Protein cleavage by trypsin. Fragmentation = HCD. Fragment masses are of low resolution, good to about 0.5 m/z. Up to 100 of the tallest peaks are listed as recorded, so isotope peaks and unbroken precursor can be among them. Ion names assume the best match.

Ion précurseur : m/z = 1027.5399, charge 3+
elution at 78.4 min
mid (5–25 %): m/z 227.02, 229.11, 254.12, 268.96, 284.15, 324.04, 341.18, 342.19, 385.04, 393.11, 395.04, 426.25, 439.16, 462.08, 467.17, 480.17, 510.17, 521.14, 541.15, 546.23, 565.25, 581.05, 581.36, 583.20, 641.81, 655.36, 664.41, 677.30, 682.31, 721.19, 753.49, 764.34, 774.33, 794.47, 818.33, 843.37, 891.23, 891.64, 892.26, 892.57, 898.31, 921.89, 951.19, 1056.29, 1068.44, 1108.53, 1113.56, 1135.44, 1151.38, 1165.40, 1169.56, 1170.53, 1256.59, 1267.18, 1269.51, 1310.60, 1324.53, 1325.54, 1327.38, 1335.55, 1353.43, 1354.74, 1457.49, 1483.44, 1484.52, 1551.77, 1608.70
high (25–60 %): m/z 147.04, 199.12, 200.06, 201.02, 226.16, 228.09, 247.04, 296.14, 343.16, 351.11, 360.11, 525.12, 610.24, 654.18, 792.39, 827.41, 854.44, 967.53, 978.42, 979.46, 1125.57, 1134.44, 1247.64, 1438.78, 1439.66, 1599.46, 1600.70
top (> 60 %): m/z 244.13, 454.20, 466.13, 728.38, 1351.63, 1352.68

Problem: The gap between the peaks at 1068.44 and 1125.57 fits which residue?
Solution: The gap amounts to 57.13; the matching residue is glycine (G) at residue mass 57.02.

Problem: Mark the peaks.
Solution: y1 = 147.04, y2 = 244.13, y4 = 454.20, y5 = 525.12, y6 = 654.18, y7 = 753.49, y8 = 854.44, y9 = 967.53, y10 = 1068.44, y11 = 1125.57, y13 = 1351.63, y14 = 1438.78, y15 = 1551.77, b7 = 728.38, b8 = 843.37, b11 = 1169.56, b19^2 = 978.42, y2-18 = 226.16, y11-17 = 1108.53, b2-18 = 247.04, b3-18 = 360.11, y13 iso1 = 1352.68, y14 iso1 = 1439.66

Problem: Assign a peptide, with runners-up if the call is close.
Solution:
- YTLPPGVDPTQVSSSLSPEGTLTVEAPLPK	0.99

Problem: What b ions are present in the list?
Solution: b7, b8, b11 and b19.

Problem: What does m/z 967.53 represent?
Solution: You are looking at y9 at m/z 967.53, which corresponds to the last 9 residues (LTVEAPLPK), charge 1+.